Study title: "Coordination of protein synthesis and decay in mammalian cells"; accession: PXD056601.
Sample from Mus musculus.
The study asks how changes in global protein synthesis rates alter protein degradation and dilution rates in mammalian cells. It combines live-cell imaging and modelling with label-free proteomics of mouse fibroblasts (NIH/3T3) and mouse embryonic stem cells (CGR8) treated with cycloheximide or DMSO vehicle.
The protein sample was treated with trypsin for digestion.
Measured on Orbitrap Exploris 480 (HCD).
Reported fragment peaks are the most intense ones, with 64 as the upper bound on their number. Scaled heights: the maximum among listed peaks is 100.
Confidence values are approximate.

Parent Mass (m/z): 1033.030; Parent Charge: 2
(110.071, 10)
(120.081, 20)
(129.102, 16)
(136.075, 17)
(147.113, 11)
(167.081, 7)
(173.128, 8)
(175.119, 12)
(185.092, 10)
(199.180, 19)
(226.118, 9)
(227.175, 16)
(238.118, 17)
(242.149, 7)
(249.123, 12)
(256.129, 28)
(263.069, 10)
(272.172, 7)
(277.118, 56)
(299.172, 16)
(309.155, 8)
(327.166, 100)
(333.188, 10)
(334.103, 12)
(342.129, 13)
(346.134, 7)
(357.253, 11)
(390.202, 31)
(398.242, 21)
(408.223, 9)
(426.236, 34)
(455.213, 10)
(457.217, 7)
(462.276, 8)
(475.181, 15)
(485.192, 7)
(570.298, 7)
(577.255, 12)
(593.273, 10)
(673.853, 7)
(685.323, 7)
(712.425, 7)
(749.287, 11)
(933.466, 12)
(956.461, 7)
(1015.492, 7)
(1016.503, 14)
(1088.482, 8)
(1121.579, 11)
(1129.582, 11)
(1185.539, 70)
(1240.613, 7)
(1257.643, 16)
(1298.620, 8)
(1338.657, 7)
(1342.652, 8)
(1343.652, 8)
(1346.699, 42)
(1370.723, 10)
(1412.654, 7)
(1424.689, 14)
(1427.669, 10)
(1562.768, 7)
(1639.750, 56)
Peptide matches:
  FELLSEPQSGDLTSVALMK 0.90
PTMs: none
Chemical formula: C91H149N21O31S
Matched intensity: 30%
Cleavages seen: 7 of 18
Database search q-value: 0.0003
Protein match: WD repeat-containing protein 55 (Wdr55, Q9CX97)
Residues: 203-221
Species: Mus musculus
Measured neutral mass: 2064.045 Da
Fragment annotation:
| m/z | ion |
|---|---|
| 147.113 | y1 |
| 462.276 | y4 |
| 1121.579 | y11 |
| 1346.699 | y13 |
| 673.853 | y13 2+ |
| 1562.768 | y15 |
| 277.118 | b2 |
| 390.202 | b3 |
| 129.102 | y1-H2O |
| 1185.539 | b11-H2O |
| 1298.620 | b12-H2O |
| 249.123 | a2 |
| 120.081 | imm. F |